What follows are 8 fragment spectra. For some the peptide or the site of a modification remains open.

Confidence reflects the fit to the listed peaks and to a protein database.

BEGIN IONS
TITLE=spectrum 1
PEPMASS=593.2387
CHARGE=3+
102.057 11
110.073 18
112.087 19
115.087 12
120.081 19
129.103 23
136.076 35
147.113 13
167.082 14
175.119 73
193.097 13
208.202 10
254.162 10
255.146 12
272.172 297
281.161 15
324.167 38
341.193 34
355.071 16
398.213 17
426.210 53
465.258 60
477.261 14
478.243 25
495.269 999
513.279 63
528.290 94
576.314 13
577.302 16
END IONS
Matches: {"GHGNFSGGEGGY[+79.9663]SISDR with an M+1 precursor": 0.15, "GHGNFS[+79.9663]GGEGGYSISDR with an M+1 precursor": 0.15, "GHGNFSGGEGGYS[+79.9663]ISDR with an M+1 precursor": 0.05, "GHGNFSGGEGGYSIS[+79.9663]DR with an M+1 precursor": 0.05}
The peaks do not settle the modification site.
Peak annotations (best match): 175.119 is y1+, 136.076 is imm Y, 120.081 is imm F, 112.087 is imm R-NH3, 110.073 is imm H, 577.302 is y5+

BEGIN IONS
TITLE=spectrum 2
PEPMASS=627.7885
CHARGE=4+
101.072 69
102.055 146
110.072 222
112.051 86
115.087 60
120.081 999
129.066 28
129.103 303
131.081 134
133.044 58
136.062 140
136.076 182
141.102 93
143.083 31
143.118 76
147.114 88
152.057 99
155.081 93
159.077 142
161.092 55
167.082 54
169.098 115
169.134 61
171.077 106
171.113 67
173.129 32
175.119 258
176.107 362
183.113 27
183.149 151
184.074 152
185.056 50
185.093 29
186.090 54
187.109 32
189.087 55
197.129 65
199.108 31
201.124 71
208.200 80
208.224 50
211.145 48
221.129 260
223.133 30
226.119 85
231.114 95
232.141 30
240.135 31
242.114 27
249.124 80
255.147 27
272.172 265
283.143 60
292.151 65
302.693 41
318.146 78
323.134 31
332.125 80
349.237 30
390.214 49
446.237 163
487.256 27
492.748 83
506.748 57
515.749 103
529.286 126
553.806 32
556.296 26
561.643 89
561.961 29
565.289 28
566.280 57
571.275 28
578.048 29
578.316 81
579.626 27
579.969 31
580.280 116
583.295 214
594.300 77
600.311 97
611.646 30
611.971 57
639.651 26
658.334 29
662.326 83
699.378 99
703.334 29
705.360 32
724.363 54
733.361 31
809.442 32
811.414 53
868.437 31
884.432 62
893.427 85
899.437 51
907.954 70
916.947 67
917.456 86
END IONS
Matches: {"FTSAST[+79.9663]PPRPGASADSSNLHSSPR with an M+1 precursor": 0.35, "FTS[+79.9663]ASTPPRPGASADSSNLHSSPR with an M+1 precursor": 0.20, "FTSAS[+79.9663]TPPRPGASADSSNLHSSPR with an M+1 precursor": 0.15, "FTSASTPPRPGAS[+79.9663]ADSSNLHSSPR with an M+1 precursor": 0.10}
The peaks do not settle the modification site.
Peak annotations (best match): 120.081 is imm F, 272.172 is y2+, 221.129 is a2+, 175.119 is y1+, 110.072 is imm H, 583.295 is y5+, 446.237 is y4+, 231.114 is b2-H2O+, 917.456 is y18++ 13C, 226.119 is int PGA, 492.748 is y9++, 249.124 is b2+, 318.146 is b3-H2O+, 907.954 is y18-H2O++, 916.947 is y18++, 292.151 is y5++, 283.143 is y5-H2O++, 868.437 is y17++, 565.289 is y5-H2O+, 255.147 is y2-NH3+

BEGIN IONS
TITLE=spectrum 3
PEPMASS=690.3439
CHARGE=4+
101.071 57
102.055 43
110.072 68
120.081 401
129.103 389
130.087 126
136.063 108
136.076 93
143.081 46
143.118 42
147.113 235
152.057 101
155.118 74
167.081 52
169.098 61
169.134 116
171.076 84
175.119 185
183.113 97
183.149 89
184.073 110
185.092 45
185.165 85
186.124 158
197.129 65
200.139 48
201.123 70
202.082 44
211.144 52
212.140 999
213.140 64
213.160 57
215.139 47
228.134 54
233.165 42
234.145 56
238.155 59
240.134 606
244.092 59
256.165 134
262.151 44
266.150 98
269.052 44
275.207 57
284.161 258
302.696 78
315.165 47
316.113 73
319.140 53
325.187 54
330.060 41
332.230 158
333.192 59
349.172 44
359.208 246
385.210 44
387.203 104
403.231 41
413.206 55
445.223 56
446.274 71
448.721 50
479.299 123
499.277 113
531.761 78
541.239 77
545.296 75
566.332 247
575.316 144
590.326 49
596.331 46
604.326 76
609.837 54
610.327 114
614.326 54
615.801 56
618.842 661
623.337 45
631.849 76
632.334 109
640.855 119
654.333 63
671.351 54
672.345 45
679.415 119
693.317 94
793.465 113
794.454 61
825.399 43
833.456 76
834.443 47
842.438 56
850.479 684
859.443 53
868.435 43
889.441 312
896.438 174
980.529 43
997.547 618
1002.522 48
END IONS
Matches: {"RGSHATSGAAPS[+79.9663]PAISNILPVTSESNR with an M+1 precursor": 0.85, "RGSHATSGAAPS[+79.9663]PAISN[+0.9840]ILPVTSESNR": 0.05}
Deamidation and a 13C precursor both add about 1 Da.
Peak annotations (best match): 889.441 is y8+, 175.119 is y1+, 896.438 is b10+, 693.317 is y6+, 531.761 is b12-H3PO4++, 110.072 is imm H, 615.801 is b14-H3PO4++, 445.223 is y8++, 413.206 is b9++, 448.721 is b10++, 1002.522 is y9+, 672.345 is b15-H3PO4++, 349.172 is b7++, 102.055 is imm E, 868.435 is a10+, 825.399 is b9+

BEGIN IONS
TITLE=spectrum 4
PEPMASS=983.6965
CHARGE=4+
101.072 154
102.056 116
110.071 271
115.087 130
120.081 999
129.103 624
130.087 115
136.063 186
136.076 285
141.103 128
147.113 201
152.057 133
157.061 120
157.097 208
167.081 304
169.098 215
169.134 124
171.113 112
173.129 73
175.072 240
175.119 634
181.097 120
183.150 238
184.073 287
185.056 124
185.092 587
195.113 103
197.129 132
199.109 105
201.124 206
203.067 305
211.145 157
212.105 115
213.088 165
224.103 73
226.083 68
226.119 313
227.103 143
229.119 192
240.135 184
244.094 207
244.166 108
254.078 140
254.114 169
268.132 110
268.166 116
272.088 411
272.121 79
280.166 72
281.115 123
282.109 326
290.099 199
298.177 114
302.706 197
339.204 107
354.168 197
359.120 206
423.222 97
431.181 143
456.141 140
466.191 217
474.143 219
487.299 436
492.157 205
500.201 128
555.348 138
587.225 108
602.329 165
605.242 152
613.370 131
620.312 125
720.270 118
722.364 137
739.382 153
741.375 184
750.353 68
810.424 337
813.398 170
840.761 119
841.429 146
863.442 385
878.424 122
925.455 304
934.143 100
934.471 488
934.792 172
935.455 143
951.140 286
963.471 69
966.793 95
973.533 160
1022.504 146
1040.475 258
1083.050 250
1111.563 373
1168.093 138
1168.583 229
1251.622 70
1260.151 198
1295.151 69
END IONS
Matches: {"DSSSDLDQPS[+79.9663]PDSPSLGPSLLEKEEAKDDAHDNVVR with an M+2 precursor": 0.60, "DSSSDLDQPSPDS[+79.9663]PSLGPSLLEKEEAKDDAHDNVVR with an M+2 precursor": 0.35}
The peaks do not settle the modification site.
Peak annotations (best match): 175.119 is y1+, 934.471 is y16++, 487.299 is y4+, 272.088 is b3-H2O+, 1111.563 is y20++, 810.424 is y7+, 203.067 is b2+, 925.455 is y8+, 110.071 is imm H, 1040.475 is y9+, 1083.050 is y19++, 175.072 is a2+, 1168.583 is y10+, 474.143 is b5-H2O+, 359.120 is b4-H2O+, 492.157 is b5+, 290.099 is b3+, 1260.151 is y23++, 741.375 is y20+++, 813.398 is y14++, 602.329 is y5+, 101.072 is imm Q, 739.382 is y6+, 605.242 is b6+, 431.181 is int SDLD, 1168.093 is y21++, 722.364 is y19+++, 620.312 is y11++, 185.056 is b2-H2O+, 720.270 is b7+, 102.056 is imm E, 268.166 is int LGP, 298.177 is int PSL, 587.225 is b6-H2O+, 280.166 is int PSL-H2O, 1251.622 is y23-NH3++, 1295.151 is y24-NH3++

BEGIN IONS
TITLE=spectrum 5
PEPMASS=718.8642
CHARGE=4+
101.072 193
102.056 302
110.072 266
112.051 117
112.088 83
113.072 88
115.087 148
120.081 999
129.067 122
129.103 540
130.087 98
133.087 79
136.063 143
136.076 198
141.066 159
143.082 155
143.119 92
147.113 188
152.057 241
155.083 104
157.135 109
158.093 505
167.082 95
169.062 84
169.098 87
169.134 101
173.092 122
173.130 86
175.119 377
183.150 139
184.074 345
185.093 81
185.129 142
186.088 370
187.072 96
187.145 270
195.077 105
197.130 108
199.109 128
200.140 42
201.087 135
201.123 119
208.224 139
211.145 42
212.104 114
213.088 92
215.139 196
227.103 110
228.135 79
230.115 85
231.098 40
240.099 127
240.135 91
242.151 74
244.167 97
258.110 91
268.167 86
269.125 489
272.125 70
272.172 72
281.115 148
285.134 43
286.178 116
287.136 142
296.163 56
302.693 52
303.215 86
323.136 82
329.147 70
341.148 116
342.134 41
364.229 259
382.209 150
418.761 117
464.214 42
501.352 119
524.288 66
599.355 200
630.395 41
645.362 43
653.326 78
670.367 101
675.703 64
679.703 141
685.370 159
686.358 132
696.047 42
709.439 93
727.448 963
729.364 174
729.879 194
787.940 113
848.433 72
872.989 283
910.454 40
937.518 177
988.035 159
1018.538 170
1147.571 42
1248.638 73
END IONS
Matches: {"NATLAAEQTEGLERPPS[+79.9663]AIDPEVVRK with an M+1 precursor": 0.90}
Peak annotations: 727.448 is y6+, 129.103 is y1-H2O+, 158.093 is a2+, 269.125 is b3-H2O+, 186.088 is b2+, 102.056 is imm E, 872.989 is y16-H3PO4++, 364.229 is y6++, 101.072 is imm Q, 147.113 is y1+, 937.518 is y17-H3PO4++, 988.035 is y18-H3PO4++, 382.209 is b4-H2O+, 287.136 is b3+, 501.352 is y4+, 286.178 is int ATL, 787.940 is y14-H3PO4++, 130.087 is y1-NH3+, 709.439 is y6-H2O+, 303.215 is y2+, 268.167 is int ATL-H2O, 169.062 is b2-NH3+, 112.088 is imm R-NH3, 653.326 is b7-H2O+, 329.147 is int AEQ, 272.125 is int AAE, 524.288 is b6-H2O+, 645.362 is y12-H3PO4++, 630.395 is y5+

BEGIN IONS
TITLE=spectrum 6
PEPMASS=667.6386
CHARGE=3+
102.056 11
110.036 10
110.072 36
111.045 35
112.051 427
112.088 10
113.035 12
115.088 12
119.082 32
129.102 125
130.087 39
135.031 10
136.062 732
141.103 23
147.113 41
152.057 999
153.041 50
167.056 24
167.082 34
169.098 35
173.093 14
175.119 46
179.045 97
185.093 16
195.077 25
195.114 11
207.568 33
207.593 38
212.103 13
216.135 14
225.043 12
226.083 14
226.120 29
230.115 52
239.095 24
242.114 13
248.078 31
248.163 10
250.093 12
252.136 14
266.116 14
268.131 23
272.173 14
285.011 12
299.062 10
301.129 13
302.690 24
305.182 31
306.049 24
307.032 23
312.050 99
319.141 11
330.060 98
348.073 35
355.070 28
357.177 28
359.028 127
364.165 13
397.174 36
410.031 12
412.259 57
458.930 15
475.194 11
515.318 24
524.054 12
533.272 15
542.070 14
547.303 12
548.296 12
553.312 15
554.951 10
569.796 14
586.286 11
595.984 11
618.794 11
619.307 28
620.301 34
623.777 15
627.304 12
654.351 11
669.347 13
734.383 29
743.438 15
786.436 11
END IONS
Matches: {"TQPSTAPAPPSDPSSS[+79.9663]PPAK with an M+1 precursor": 0.20, "TQPSTAPAPPSDPSS[+79.9663]SPPAK with an M+1 precursor": 0.05}
The peaks do not settle the modification site.
Peak annotations (best match): 129.102 is y1-H2O+, 412.259 is y4+, 230.115 is b2+, 147.113 is y1+, 130.087 is y1-NH3+, 397.174 is b4-NH3+, 623.777 is y12++, 212.103 is b2-H2O+, 586.286 is b6+

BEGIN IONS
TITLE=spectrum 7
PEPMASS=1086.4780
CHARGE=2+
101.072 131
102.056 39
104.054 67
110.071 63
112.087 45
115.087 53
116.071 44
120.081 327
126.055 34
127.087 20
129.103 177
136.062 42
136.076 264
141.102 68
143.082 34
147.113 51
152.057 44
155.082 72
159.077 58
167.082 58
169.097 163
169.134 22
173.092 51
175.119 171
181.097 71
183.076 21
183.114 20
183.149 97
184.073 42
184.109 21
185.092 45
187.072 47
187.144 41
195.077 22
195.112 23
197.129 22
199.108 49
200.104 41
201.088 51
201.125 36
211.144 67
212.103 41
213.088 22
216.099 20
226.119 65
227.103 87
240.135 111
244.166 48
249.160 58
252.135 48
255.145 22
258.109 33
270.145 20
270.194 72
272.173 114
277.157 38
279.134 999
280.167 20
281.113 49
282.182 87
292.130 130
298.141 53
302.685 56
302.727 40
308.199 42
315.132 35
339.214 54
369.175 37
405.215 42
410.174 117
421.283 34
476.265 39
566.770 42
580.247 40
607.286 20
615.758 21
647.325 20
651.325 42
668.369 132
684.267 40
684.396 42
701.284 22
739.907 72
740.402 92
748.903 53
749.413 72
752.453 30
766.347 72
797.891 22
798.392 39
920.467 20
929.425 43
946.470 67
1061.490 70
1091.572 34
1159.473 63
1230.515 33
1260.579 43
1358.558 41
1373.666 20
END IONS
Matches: {"RLS[+79.9663]TLDYDDAQLYQMPY": 0.75, "RLST[+79.9663]LDYDDAQLYQMPY": 0.15}
The peaks do not settle the modification site.
Peak annotations (best match): 279.134 is y2+, 136.076 is imm Y, 668.369 is b6-H3PO4+, 101.072 is imm Q, 410.174 is y3+, 766.347 is b6+, 270.194 is b2+, 1061.490 is b9-H3PO4+, 946.470 is b8-H3PO4+, 104.054 is imm M, 1159.473 is b9+, 339.214 is b3-H3PO4+, 112.087 is imm R-NH3, 929.425 is b7+, 1260.579 is b11-H3PO4+, 651.325 is b5+, 405.215 is int QLY, 566.770 is b10-H3PO4++, 1358.558 is b11+, 580.247 is b9++, 684.267 is y5-NH3+, 315.132 is int DAQ, 1230.515 is b10+, 701.284 is y5+, 615.758 is b10++, 1373.666 is b12-H3PO4+

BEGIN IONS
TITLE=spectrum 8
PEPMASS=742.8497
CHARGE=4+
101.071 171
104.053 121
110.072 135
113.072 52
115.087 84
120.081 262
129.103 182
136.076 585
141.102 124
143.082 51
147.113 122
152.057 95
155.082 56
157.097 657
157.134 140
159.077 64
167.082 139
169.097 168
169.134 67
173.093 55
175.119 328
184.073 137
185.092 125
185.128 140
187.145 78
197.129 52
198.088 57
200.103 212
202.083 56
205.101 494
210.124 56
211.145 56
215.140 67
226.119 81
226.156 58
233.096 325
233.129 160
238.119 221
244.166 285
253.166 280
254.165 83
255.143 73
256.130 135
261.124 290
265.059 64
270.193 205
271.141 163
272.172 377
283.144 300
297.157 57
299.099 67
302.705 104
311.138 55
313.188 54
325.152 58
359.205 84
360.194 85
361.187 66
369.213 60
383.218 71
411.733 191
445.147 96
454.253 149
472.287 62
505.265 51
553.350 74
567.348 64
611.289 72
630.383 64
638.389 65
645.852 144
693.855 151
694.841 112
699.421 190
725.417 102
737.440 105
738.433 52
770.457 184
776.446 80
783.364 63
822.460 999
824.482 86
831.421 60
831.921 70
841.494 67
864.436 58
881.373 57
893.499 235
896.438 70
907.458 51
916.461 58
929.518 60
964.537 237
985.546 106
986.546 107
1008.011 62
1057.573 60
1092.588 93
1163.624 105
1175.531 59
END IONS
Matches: {"TMMDGGSLPS[+79.9663]PTYTATIAQAAPSAIAAHR with an M+1 precursor": 0.40, "TMMDGGSLPSPTY[+79.9663]TATIAQAAPSAIAAHR with an M+1 precursor": 0.20, "TMMDGGS[+79.9663]LPSPTYTATIAQAAPSAIAAHR with an M+1 precursor": 0.15, "TMMDGGSLPSPT[+79.9663]YTATIAQAAPSAIAAHR with an M+1 precursor": 0.05}
The peaks do not settle the modification site.
Peak annotations (best match): 822.460 is y8+, 136.076 is imm Y, 205.101 is a2+, 175.119 is y1+, 233.096 is b2+, 964.537 is y10+, 893.499 is y9+, 238.119 is int APS-H2O, 411.733 is y8++, 101.071 is imm Q, 271.141 is int AQA, 454.253 is y4+, 184.073 is int GGS-H2O, 256.130 is int APS, 110.072 is imm H, 104.053 is imm M, 1163.624 is y12+, 725.417 is y7+, 1092.588 is y11+, 383.218 is y3+, 369.213 is int PSAI, 202.083 is int GGS, 313.188 is int IAQ

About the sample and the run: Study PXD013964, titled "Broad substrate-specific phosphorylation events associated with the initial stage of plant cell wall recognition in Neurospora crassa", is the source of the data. Sampled organism(s): Neurospora crassa. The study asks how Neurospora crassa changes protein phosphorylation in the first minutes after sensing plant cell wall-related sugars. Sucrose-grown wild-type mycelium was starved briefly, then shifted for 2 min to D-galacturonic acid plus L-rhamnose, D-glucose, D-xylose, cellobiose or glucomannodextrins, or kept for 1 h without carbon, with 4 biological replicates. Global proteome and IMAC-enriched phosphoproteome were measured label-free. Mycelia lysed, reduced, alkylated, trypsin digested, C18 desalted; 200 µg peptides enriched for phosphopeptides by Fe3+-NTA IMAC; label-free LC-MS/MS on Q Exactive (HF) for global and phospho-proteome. Digestion protease: trypsin.